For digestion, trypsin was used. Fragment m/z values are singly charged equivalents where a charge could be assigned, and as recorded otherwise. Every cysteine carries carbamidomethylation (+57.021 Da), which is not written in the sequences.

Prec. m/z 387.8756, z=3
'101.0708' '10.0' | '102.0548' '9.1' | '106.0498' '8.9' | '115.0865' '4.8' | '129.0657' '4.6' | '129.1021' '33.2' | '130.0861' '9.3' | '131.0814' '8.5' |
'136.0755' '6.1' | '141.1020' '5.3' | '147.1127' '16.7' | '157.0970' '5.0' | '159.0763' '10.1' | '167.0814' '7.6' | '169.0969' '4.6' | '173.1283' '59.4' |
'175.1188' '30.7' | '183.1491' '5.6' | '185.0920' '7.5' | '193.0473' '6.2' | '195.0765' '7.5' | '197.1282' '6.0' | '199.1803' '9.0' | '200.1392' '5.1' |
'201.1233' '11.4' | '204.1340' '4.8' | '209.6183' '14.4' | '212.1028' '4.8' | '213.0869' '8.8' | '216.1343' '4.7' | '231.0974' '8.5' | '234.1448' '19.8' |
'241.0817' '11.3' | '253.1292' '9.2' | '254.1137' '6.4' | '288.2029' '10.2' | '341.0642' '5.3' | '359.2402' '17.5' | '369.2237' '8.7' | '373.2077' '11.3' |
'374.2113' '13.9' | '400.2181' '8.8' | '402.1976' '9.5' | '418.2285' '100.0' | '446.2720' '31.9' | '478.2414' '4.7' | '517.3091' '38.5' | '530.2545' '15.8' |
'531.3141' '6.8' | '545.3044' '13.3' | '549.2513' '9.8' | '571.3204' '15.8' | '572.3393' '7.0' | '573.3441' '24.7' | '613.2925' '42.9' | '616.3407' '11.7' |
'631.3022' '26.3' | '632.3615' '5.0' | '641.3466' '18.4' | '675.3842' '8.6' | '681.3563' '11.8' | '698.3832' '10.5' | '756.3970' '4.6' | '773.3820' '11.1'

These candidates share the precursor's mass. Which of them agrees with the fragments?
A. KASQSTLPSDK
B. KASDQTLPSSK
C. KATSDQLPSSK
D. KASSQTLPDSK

Pick B, KASDQTLPSSK.

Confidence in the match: secure
Peak annotations:
imm. Q	101.07
y(1)-H2O	129.10
y(1)-NH3	130.09
y(1)	147.11
b(2)	200.14
y(4)++	209.62
y(2)-H2O	216.13
y(2)	234.14
y(4)-H2O	400.22
b(4)	402.20
y(4)	418.23
b(5)	530.25
y(5)	531.31
b(6)-H2O	613.29
b(6)	631.30
y(6)	632.36